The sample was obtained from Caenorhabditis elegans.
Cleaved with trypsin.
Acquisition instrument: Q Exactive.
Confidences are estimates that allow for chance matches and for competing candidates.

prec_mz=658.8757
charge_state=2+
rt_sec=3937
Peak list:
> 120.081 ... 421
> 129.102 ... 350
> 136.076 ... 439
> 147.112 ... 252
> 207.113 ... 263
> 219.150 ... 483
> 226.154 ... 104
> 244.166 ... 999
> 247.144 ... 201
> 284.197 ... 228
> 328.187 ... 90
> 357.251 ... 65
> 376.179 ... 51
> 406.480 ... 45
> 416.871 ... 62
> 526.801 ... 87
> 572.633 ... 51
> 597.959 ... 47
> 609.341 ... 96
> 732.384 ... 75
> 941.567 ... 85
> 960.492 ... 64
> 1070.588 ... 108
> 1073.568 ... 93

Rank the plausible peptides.
VFEEKVEVLPK 99%

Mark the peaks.
147.112 -> y1 +K | 244.166 -> y2 +P | 357.251 -> y3 +L | 941.567 -> y8 | 1070.588 -> y9 +E | 609.341 -> y10²⁺ +F | 247.144 -> b2 +VF | 732.384 -> b6 | 960.492 -> b8 +EV | 1073.568 -> b9 +L | 129.102 -> y1-H2O | 226.154 -> y2-H2O | 526.801 -> y9-H2O²⁺ | 219.150 -> a2 | 328.187 -> internal-VEV | 120.081 -> imm(F)

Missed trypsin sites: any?
Total missed: 1 (after K5).